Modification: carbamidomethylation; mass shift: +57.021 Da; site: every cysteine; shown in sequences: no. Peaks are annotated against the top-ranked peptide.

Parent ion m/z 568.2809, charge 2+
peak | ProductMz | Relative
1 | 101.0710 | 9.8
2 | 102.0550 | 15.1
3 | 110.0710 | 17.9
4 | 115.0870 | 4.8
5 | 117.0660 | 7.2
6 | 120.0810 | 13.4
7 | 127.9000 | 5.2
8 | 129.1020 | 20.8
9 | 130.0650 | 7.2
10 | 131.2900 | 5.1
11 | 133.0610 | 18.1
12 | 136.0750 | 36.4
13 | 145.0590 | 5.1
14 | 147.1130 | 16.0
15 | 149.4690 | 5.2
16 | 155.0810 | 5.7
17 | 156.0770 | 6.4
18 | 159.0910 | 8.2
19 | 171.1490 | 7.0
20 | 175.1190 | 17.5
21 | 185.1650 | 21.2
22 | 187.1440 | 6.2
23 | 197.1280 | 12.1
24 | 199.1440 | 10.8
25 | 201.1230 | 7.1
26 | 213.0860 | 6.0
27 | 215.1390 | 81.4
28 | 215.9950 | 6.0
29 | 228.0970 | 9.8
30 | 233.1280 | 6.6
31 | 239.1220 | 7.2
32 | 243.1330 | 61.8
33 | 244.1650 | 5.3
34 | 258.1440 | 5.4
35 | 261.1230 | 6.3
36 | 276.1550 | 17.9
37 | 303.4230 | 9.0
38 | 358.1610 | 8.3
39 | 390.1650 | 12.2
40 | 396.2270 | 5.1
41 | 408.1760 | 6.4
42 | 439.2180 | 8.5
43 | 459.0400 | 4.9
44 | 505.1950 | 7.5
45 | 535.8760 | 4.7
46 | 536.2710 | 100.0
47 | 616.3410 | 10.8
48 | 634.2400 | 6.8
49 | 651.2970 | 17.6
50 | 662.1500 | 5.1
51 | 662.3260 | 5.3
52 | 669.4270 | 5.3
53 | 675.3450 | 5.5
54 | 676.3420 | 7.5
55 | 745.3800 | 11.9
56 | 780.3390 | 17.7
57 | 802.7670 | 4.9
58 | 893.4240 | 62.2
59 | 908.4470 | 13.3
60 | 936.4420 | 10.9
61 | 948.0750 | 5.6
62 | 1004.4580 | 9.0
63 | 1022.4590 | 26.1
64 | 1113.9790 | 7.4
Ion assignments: 147.1130 y1 | 276.1550 y2 | 439.2180 y3 | 536.2710 y4 | 651.2970 y5 | 780.3390 y6 | 893.4240 y7 | 1022.4590 y8 | 243.1330 b2 | 129.1020 y1-H2O | 258.1440 y2-H2O | 1004.4580 y8-H2O | 215.1390 a2 | 213.0860 internal-DP | 233.1280 internal-PY-CO | 261.1230 internal-PY | 358.1610 internal-LED | 390.1650 internal-PYE | 505.1950 internal-EDPY | 102.0550 immonium E | 136.0750 immonium Y
Putative peptide: IELEDPYEK
Est. probability: 99%
Not ruled out: none close
Mods: none
Elemental formula: C51H78N10O19
Bond coverage: 8 of 8
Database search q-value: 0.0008
Species: Mycobacterium tuberculosis
Precursor neutral mass: 1134.547 Da
Peptide ends: one end was not made by the enzyme

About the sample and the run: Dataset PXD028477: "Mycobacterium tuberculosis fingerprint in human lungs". Organisms in this study: Homo sapiens and Mycobacterium tuberculosis H37Rv. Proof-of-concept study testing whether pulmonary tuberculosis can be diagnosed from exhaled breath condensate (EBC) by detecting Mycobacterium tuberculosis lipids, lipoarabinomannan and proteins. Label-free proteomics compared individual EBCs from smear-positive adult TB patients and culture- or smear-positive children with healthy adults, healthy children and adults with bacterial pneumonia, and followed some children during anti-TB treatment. The sample: material: exhaled breath condensate; extract: total protein, trypsin digest. The protease here was trypsin. Measurements were performed with Q Exactive HF-X as the instrument.